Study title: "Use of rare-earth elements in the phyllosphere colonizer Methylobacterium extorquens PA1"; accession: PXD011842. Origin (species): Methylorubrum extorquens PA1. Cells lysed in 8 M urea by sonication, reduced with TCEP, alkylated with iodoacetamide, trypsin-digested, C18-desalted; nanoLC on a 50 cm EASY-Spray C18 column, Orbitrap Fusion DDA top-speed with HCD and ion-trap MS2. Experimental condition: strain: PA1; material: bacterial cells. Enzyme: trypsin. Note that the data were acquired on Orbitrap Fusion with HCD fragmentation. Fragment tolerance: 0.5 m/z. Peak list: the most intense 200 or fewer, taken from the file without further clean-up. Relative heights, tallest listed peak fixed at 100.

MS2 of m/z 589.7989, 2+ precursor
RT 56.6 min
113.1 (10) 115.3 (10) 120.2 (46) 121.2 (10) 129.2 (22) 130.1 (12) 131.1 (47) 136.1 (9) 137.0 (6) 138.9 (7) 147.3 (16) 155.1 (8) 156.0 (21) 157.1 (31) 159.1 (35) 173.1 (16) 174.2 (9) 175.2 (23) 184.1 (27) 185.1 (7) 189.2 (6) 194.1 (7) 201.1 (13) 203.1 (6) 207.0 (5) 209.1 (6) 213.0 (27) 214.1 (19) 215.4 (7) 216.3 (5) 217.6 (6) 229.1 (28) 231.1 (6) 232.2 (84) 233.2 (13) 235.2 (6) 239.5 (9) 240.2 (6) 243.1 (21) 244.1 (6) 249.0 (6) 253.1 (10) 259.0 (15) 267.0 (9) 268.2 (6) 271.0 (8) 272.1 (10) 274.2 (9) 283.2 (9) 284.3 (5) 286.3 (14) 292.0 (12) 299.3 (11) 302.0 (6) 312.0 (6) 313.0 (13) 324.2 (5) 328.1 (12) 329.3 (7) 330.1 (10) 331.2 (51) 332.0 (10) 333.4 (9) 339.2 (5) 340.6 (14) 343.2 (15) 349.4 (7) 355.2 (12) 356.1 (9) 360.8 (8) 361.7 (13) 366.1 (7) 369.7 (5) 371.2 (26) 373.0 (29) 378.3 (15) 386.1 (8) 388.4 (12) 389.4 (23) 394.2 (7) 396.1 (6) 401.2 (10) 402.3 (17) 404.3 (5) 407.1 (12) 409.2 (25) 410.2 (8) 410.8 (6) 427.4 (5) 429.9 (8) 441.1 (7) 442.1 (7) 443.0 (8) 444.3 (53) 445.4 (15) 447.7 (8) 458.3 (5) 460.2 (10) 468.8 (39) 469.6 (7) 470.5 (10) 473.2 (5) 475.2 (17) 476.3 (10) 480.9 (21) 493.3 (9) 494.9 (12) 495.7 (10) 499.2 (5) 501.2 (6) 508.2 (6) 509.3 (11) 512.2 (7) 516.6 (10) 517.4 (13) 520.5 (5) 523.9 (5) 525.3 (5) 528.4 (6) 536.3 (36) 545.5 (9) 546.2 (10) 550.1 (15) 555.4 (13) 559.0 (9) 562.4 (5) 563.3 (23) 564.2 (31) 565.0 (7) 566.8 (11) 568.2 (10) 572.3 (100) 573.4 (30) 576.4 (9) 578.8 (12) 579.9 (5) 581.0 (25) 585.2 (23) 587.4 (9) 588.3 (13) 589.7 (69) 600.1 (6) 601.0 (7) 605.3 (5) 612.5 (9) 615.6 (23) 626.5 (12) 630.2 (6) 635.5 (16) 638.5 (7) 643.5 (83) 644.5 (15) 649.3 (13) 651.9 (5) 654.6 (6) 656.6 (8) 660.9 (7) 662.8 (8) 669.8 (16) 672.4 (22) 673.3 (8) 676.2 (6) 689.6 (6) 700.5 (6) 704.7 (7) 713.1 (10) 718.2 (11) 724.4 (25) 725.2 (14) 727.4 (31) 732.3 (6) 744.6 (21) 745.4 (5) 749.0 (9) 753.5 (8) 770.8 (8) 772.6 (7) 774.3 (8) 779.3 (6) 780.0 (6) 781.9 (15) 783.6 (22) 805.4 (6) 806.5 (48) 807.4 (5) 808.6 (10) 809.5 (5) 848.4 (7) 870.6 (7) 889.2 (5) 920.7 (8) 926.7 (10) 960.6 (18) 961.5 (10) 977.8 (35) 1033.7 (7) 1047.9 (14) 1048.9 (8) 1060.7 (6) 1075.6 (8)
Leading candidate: (+43.01)-SAGNYAQIVGR 0.85
Formula: C49H79N17O17
Calculated mass: 1177.5840 Da
Precursor mass error: -0.6 ppm
Intensity explained: 27%
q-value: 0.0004
Precursor neutral mass: 1177.583 Da
Order not fixed by the main ion series: G3-N4
Identified fragments: 175.2 is y1; 232.2 is y2; 331.2 is y3; 444.3 is y4; 572.3 is y5; 643.5 is y6; 806.5 is y7; 977.8 is y9; 131.1 is b1; 536.3 is b5; 848.4 is b8; 157.1 is y1-18; 555.4 is y5-17; 184.1 is b2-18; 355.2 is b4-18; 231.1 is a3; 581.0 is prec-18^2+; 136.1 is Imm-Y; 445.4 is y4 13C; 573.4 is y5 13C; 644.5 is y6 13C; 807.4 is y7 13C